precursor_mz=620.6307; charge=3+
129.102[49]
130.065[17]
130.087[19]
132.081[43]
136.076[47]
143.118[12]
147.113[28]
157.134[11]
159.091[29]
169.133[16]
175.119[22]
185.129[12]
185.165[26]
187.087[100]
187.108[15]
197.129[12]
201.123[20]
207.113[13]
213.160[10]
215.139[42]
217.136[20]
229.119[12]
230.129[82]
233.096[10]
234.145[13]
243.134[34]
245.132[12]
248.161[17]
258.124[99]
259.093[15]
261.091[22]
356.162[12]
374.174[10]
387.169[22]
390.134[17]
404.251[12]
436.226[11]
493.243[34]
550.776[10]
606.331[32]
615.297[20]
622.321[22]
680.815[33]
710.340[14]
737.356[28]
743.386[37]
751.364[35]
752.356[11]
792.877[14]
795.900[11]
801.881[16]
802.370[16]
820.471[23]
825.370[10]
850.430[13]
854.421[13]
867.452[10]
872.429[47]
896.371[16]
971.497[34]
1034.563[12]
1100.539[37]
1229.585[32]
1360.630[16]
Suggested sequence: AWELMEEVEHLGGMTK - high
Calculated mass: 1858.8594 Da | Precursor error: +5.9 ppm | Cleavages seen: 13 of 15 | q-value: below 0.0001
Fragment annotation:
y_1-H2O 129.102
y_1-NH3 130.087
y_1 147.113
immonium W 159.091
int(EV-CO) 201.123
int(EL-CO) 215.139
int(LM-CO) 217.136
int(EV) 229.119
a_2 230.129
int(MT) 233.096
int(EL) 243.134
int(LM) 245.132
y_2 248.161
b_2 258.124
int(EE) 259.093
int(ME) 261.091
int(ELM-H2O) 356.162
int(ELM) 374.174
b_3 387.169
int(MEE) 390.134
y_4 436.226
y_5 493.243
y_10++ 550.776
y_6 606.331
y_11++ 615.297
y_12++ 680.815
y_13++ 737.356
y_7 743.386
y_14-H2O++ 792.877
y_14++ 801.881
y_8-H2O 854.421
y_8 872.429
y_9 971.497
y_10 1100.539
y_11 1229.585
y_12 1360.630

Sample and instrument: Sample organism: Maribacter sp. MAR_2009_72. Sample details: strain: MAR_2009_72 (DSM 29384); material: cells; medium: HaHa_100V with 0.3 g/L casamino acids; treatment: galactose; dose: 2 g/L; time: harvest at OD600 0.25. Proteins were subjected to digestion with trypsin. Spectra were acquired by HCD fragmentation; the instrument was Q Exactive HF.